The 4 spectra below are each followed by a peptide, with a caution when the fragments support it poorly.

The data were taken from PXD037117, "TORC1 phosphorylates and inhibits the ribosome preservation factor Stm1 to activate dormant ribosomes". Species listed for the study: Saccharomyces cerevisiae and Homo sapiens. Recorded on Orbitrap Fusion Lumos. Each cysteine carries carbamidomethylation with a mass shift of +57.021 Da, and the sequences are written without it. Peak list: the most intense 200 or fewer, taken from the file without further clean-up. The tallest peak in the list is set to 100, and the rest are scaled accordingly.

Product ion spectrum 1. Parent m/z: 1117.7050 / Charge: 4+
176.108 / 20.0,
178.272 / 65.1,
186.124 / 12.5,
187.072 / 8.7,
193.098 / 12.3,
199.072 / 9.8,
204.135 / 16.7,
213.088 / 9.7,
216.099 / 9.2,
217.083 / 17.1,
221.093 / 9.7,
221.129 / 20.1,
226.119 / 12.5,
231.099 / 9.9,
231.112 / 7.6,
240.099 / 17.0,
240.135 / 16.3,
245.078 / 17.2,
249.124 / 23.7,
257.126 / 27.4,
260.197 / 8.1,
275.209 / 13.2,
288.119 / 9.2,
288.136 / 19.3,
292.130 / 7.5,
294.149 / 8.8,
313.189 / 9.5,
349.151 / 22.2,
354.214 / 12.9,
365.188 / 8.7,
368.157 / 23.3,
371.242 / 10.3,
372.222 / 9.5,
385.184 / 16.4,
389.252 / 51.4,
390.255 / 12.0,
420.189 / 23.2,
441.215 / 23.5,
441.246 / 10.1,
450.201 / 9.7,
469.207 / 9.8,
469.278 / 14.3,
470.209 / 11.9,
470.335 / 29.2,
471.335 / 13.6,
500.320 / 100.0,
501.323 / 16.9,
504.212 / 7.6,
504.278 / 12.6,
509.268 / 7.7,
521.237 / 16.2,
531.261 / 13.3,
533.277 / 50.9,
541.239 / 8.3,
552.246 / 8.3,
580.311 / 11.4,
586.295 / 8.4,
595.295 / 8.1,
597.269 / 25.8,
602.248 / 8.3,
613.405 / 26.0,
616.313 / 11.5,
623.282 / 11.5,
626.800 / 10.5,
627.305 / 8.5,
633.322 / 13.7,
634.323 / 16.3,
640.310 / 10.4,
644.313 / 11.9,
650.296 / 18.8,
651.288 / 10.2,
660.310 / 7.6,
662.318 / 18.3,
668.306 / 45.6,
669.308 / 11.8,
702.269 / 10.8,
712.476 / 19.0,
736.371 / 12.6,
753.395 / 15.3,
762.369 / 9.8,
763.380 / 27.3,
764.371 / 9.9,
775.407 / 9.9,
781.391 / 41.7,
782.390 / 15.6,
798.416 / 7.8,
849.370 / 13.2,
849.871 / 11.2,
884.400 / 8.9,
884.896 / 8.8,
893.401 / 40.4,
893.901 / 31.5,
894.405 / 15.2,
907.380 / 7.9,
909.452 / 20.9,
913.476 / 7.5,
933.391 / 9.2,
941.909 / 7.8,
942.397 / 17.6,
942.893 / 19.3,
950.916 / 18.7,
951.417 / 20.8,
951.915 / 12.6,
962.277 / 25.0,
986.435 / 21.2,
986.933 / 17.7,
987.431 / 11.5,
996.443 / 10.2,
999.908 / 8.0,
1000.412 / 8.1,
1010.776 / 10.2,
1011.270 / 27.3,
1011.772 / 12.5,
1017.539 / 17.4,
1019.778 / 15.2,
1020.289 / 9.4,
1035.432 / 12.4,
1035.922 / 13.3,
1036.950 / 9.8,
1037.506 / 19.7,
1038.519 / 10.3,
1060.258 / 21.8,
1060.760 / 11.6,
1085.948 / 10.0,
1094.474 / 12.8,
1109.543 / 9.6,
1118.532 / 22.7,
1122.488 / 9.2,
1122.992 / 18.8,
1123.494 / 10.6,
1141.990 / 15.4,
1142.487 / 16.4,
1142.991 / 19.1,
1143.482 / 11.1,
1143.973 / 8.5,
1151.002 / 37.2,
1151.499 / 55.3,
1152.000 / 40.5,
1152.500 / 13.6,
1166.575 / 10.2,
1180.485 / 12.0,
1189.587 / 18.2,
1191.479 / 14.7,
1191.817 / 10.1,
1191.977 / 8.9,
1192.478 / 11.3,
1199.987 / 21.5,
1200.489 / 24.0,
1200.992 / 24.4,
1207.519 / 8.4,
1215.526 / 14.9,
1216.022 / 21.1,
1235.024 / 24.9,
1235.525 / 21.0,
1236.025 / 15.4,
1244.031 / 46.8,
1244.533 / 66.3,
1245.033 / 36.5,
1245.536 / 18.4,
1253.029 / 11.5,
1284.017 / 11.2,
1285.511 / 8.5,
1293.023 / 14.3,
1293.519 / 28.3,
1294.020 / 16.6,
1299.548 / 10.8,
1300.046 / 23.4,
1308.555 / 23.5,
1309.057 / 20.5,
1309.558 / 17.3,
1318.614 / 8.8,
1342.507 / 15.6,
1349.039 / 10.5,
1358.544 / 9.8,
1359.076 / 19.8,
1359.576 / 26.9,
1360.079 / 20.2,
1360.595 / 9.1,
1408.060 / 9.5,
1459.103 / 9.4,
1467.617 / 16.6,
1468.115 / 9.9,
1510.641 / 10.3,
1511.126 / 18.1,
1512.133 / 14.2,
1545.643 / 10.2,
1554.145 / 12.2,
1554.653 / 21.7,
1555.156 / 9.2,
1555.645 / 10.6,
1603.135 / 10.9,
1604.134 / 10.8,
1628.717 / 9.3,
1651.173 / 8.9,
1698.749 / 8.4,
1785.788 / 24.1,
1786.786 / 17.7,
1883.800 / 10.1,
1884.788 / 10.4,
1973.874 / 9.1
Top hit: not identified

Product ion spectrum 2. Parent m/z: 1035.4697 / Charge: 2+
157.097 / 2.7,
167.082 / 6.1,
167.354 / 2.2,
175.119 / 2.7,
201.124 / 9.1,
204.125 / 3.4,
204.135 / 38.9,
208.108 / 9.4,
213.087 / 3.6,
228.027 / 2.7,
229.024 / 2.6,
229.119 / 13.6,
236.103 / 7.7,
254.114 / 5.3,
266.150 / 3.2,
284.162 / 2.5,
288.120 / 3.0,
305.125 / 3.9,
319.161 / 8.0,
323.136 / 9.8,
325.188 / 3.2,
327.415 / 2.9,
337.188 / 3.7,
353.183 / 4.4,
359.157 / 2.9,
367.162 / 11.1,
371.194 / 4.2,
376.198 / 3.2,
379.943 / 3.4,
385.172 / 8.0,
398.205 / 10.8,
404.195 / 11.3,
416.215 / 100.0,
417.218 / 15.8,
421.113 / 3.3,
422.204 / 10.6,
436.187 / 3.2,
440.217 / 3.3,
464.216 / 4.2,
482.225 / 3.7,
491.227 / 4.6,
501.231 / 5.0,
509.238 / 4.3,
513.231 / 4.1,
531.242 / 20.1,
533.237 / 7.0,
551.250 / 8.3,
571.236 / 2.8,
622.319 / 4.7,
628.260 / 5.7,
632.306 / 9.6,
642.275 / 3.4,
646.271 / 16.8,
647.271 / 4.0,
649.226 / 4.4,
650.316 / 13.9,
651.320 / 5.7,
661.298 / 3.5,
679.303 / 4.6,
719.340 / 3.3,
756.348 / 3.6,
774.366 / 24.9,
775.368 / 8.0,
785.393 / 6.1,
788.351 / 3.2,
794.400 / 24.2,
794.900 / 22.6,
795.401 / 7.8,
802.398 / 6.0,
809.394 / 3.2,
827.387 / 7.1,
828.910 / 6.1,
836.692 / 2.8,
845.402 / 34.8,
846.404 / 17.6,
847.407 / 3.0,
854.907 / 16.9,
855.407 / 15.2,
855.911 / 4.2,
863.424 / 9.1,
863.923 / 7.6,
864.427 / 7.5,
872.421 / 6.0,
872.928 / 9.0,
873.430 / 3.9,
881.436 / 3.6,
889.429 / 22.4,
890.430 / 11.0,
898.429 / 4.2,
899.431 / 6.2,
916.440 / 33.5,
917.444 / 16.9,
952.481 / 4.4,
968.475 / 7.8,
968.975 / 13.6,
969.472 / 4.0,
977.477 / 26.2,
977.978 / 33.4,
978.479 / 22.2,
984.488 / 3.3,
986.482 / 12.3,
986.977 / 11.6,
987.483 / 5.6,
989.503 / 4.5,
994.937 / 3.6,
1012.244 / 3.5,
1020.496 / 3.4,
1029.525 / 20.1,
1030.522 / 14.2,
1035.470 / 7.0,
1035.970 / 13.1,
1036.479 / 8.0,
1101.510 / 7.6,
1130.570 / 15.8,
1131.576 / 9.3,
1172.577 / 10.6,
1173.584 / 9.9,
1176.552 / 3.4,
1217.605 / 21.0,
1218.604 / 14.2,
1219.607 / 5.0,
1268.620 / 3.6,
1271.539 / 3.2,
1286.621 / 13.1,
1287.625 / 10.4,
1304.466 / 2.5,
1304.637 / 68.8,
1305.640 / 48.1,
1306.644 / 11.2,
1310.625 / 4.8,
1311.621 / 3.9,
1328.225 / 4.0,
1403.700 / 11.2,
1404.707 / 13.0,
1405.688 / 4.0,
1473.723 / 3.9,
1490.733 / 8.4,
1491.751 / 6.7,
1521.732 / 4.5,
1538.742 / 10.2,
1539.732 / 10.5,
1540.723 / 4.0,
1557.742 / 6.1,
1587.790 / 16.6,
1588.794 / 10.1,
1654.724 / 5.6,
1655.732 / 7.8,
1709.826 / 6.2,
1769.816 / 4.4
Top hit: LDSS[Phospho]PSVSSTLAAKDDPDGK [95%]
Cleavages seen: 16 of 19 | Residues whose order the peaks leave open: L1-D2, S3-S4, G19-K20
Assignments: 204.135 [y2+]; 319.161 [y3+]; 416.215 [y4+]; 531.242 [y5+]; 646.271 [y6+]; 774.366 [y7+]; 845.402 [y8+]; 916.440 [y9+]; 1029.525 [y10+]; 1130.570 [y11+]; 1217.605 [y12+]; 1304.637 [y13+]; 1403.700 [y14+]; 1490.733 [y15+]; 1587.790 [y16+]; 794.400 [y16++]; 229.119 [b2+]; 1654.724 [b16+]; 398.205 [y4-H2O+]; 513.231 [y5-H2O+]; 628.260 [y6-H2O+]; 756.348 [y7-H2O+]; 827.387 [y8-H2O+]; 898.429 [y9-H2O+]; 1286.621 [y13-H2O+]; 1473.723 [y15-NH3+]; 785.393 [y16-H2O++]; 828.910 [y17-H3PO4++]; 872.421 [y18-H3PO4++]; 385.172 [b4-H3PO4+]; 482.225 [b5-H3PO4+]; 649.226 [b6-H2O+]; 201.124 [a2+]; 986.482 [p-H3PO4++]; 1035.470 [p++]; 213.087 [DP internal]; 266.150 [PSV-H2O internal]; 284.162 [PSV internal]; 359.157 [KDD internal]; 371.194 [PSVS internal]; 417.218 [y4+ 13C]; 647.271 [y6+ 13C]; 775.368 [y7+ 13C]; 794.900 [y16++ 13C]; 795.401 [y16++ 13C2]; 846.404 [y8+ 13C]; 847.407 [y8+ 13C2]; 872.928 [y18-H3PO4++ 13C]; 873.430 [y18-H3PO4++ 13C2]; 917.444 [y9+ 13C]; 986.977 [p-H3PO4++ 13C]; 987.483 [p-H3PO4++ 13C2]; 1030.522 [y10+ 13C]; 1035.970 [p++ 13C]; 1036.479 [p++ 13C2]; 1131.576 [y11+ 13C]; 1218.604 [y12+ 13C]; 1219.607 [y12+ 13C2]; 1287.625 [y13-H2O+ 13C]; 1305.640 [y13+ 13C]; 1306.644 [y13+ 13C2]; 1404.707 [y14+ 13C]; 1405.688 [y14+ 13C2]; 1491.751 [y15+ 13C]; 1588.794 [y16+ 13C]; 1655.732 [b16+ 13C]

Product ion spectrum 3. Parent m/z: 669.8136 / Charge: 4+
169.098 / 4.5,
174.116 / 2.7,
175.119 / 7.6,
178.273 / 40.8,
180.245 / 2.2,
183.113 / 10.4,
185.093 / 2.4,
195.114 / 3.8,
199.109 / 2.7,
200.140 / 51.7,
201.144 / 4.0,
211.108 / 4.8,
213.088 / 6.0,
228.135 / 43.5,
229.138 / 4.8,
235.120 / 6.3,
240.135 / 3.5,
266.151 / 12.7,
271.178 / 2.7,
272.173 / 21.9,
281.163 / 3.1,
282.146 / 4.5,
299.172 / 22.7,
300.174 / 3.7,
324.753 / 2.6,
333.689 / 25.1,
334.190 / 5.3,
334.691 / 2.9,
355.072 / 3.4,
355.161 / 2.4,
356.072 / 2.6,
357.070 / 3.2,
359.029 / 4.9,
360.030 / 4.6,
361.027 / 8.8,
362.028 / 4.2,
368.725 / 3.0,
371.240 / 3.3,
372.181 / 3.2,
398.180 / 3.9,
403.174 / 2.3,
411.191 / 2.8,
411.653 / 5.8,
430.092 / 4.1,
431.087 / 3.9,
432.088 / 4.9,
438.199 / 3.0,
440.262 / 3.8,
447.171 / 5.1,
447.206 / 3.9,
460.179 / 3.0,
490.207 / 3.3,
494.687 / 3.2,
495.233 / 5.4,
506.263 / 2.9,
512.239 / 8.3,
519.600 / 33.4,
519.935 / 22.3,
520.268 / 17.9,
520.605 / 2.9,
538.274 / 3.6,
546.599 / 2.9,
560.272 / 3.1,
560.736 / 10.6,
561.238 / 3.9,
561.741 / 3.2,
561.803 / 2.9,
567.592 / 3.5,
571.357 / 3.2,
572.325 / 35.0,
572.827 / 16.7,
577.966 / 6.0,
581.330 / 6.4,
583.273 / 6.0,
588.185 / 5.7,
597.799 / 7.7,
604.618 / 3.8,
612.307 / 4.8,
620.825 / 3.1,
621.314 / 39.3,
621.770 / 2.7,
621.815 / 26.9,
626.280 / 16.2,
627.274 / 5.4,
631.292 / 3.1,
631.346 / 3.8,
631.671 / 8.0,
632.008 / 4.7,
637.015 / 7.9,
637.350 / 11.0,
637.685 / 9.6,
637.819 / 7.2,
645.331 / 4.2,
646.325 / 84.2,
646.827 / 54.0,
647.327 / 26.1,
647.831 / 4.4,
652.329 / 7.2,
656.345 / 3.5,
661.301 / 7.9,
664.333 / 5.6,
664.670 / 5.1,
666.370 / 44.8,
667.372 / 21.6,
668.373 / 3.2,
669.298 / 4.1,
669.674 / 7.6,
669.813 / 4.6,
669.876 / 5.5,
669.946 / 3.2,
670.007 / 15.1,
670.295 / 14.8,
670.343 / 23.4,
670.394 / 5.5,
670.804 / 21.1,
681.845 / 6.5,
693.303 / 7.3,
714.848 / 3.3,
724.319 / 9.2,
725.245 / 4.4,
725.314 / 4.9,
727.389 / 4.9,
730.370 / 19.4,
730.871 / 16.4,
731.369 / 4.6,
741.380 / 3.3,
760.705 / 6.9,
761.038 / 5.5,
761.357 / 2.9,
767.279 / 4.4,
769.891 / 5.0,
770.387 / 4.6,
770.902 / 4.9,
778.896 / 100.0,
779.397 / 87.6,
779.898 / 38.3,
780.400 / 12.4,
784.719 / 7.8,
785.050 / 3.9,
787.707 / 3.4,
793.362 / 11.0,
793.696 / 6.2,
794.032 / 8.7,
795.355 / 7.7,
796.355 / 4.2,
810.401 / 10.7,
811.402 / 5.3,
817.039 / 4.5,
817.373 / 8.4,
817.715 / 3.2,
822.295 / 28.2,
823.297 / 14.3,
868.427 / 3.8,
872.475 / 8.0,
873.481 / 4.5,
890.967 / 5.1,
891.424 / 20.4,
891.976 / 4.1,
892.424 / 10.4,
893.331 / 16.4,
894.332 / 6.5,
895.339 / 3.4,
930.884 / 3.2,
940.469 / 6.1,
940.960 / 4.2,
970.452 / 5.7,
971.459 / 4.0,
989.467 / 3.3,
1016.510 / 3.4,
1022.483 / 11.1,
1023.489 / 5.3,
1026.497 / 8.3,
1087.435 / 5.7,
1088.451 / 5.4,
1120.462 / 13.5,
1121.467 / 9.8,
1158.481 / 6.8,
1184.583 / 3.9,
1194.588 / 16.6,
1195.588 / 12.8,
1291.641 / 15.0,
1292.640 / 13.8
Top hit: NLAPHHAS[Phospho]PDPPAPPASASDPHREK [99%]
Cleavages seen: 11 of 24 | Residues whose order the peaks leave open: N1-L2, P4-A7, S8-D10, P15-A16, S17-A18, S19-D20, P21-K25
Assignments: 666.370 [y5+]; 333.689 [y5++]; 868.427 [y7+]; 1026.497 [y9+]; 1194.588 [y11+]; 597.799 [y11++]; 1291.641 [y12+]; 646.325 [y12++]; 681.845 [y13++]; 730.370 [y14++]; 778.896 [y15++]; 519.600 [y15+++]; 793.362 [y22+++]; 817.039 [y23+++]; 228.135 [b2+]; 299.172 [b3+]; 741.380 [b7+]; 1120.462 [b10+]; 560.736 [b10++]; 693.303 [b13++]; 769.891 [y15-H2O++]; 211.108 [b2-NH3+]; 281.163 [b3-H2O+]; 282.146 [b3-NH3+]; 652.329 [b6-H2O+]; 810.401 [b8-H3PO4+]; 1022.483 [b10-H3PO4+]; 560.272 [b11-H3PO4++]; 200.140 [a2+]; 271.178 [a3+]; 669.813 [p++++]; 169.098 [AP internal]; 185.093 [PD-CO internal]; 195.114 [PP internal]; 213.088 [PD internal]; 235.120 [PH internal]; 266.151 [PPA internal]; 372.181 [PHH internal]; 520.268 [PHRE internal]; 201.144 [a2+ 13C]; 229.138 [b2+ 13C]; 300.174 [b3+ 13C]; 334.190 [y5++ 13C]; 334.691 [y5++ 13C2]; 519.935 [y15+++ 13C]; 561.238 [b10++ 13C]; 561.741 [b10++ 13C2]; 646.827 [y12++ 13C]; 647.327 [y12++ 13C2]; 647.831 [y12++ 13C3]; 667.372 [y5+ 13C]; 668.373 [y5+ 13C2]; 730.871 [y14++ 13C]; 731.369 [y14++ 13C2]; 770.387 [y15-H2O++ 13C]; 770.902 [y15-H2O++ 13C2]; 779.397 [y15++ 13C]; 779.898 [y15++ 13C2]; 780.400 [y15++ 13C3]; 793.696 [y22+++ 13C]; 794.032 [y22+++ 13C2]; 811.402 [b8-H3PO4+ 13C]; 817.373 [y23+++ 13C]; 817.715 [y23+++ 13C2]; 1023.489 [b10-H3PO4+ 13C]; 1121.467 [b10+ 13C]; 1195.588 [y11+ 13C]; 1292.640 [y12+ 13C]

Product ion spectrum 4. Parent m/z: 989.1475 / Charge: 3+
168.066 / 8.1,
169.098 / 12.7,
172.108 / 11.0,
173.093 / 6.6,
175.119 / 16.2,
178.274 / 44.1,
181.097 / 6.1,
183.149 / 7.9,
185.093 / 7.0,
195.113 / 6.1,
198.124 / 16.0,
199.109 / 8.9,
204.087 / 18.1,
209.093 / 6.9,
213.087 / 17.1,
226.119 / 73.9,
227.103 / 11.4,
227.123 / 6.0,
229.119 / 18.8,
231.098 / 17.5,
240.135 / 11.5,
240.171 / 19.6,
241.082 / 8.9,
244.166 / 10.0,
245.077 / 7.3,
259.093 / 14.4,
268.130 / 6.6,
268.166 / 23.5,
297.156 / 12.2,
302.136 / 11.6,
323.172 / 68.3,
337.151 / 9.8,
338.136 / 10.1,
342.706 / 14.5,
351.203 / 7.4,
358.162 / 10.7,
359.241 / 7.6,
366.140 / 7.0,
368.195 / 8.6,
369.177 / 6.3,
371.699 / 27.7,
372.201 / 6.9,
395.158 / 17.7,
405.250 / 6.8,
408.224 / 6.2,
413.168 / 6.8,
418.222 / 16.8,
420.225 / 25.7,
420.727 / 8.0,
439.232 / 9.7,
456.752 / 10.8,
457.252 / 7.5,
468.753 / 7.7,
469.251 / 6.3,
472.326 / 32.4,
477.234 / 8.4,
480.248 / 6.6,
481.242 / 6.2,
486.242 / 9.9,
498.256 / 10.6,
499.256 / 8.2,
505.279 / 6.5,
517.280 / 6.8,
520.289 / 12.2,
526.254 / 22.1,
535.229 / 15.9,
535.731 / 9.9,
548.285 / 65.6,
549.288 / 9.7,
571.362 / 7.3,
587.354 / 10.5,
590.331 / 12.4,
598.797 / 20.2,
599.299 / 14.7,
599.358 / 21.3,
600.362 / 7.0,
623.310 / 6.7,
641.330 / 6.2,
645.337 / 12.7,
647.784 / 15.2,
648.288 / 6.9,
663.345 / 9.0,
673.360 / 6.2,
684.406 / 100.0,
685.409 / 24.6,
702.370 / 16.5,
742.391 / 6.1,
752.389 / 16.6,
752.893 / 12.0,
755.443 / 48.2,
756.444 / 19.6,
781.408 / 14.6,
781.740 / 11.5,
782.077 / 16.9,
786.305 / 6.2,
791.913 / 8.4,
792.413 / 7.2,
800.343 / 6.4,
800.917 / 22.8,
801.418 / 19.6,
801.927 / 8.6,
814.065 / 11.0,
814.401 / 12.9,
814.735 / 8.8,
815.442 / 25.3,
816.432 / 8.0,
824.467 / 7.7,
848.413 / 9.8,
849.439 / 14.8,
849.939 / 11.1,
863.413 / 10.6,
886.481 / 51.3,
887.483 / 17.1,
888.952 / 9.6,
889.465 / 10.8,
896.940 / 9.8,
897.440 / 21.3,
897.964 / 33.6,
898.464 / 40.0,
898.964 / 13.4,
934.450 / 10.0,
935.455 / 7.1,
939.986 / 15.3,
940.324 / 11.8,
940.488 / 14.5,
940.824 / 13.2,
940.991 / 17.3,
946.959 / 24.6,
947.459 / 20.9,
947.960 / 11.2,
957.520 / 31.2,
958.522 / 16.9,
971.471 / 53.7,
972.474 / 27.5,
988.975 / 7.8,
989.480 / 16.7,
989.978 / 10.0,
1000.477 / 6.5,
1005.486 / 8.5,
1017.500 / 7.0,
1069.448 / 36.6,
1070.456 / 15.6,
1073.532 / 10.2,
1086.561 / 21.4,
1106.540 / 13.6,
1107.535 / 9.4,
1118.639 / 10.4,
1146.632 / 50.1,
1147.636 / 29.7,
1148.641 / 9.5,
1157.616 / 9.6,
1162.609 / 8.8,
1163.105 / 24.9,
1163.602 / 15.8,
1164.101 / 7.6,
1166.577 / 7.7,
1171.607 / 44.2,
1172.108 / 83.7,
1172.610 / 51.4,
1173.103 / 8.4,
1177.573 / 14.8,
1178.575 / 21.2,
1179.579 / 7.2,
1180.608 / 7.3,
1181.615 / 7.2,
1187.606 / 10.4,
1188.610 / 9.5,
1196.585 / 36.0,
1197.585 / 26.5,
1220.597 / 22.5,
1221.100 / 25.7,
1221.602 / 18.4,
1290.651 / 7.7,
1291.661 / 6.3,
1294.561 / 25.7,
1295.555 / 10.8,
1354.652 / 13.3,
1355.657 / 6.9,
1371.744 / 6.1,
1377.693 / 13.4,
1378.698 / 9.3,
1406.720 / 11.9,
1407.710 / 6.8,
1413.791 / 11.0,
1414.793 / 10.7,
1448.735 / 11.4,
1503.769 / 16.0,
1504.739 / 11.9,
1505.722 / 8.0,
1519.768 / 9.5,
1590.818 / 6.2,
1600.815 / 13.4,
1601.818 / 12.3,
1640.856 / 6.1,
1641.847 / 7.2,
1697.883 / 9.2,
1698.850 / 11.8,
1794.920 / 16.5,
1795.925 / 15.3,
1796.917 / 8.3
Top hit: EEPGLPPQPQPPPPPLPQPGDKS[Phospho]SWGR [55%]; or EEPGLPPQPQPPPPPLPQPGDKSS[Phospho]WGR [45%]
Assignments for the leading candidate: 175.119 [y1+]; 418.222 [y3+]; 800.343 [y6+]; 1069.448 [y9+]; 535.229 [y9++]; 1294.561 [y11+]; 647.784 [y11++]; 946.959 [y17++]; 1220.597 [y22++]; 259.093 [b2+]; 413.168 [b4+]; 526.254 [b5+]; 623.310 [b6+]; 848.413 [b8+]; 1073.532 [b10+]; 971.471 [y9-H3PO4+]; 486.242 [y9-H3PO4++]; 1196.585 [y11-H3PO4+]; 598.797 [y11-H3PO4++]; 1406.720 [y13-H3PO4+]; 1503.769 [y14-H3PO4+]; 752.389 [y14-H3PO4++]; 1600.815 [y15-H3PO4+]; 800.917 [y15-H3PO4++]; 1697.883 [y16-H3PO4+]; 849.439 [y16-H3PO4++]; 1794.920 [y17-H3PO4+]; 897.964 [y17-H3PO4++]; 1171.607 [y22-H3PO4++]; 241.082 [b2-H2O+]; 338.136 [b3-H2O+]; 395.158 [b4-H2O+]; 231.098 [a2+]; 498.256 [a5+]; 268.166 [PGL internal]; 323.172 [PPQ internal]; 405.250 [PPPL internal]; 420.225 [PPQP internal]; 517.280 [PQPPP internal]; 548.285 [PPQPQ internal]; 590.331 [PGLPPQ internal]; 599.358 [PPPPPL internal]; 645.337 [PPQPQP internal]; 535.731 [y9++ 13C]; 549.288 [PPQPQ internal 13C]; 599.299 [y11-H3PO4++ 13C]; 600.362 [PPPPPL internal 13C]; 648.288 [y11++ 13C]; 752.893 [y14-H3PO4++ 13C]; 801.418 [y15-H3PO4++ 13C]; 801.927 [y15-H3PO4++ 13C2]; 849.939 [y16-H3PO4++ 13C]; 898.464 [y17-H3PO4++ 13C]; 898.964 [y17-H3PO4++ 13C2]; 947.459 [y17++ 13C]; 947.960 [y17++ 13C2]; 972.474 [y9-H3PO4+ 13C]; 1070.456 [y9+ 13C]; 1172.108 [y22-H3PO4++ 13C]; 1172.610 [y22-H3PO4++ 13C2]; 1173.103 [y22-H3PO4++ 13C3]; 1197.585 [y11-H3PO4+ 13C]; 1221.100 [y22++ 13C]; 1221.602 [y22++ 13C2]; 1295.555 [y11+ 13C]; 1407.710 [y13-H3PO4+ 13C]; 1601.818 [y15-H3PO4+ 13C]; 1795.925 [y17-H3PO4+ 13C]; 1796.917 [y17-H3PO4+ 13C2]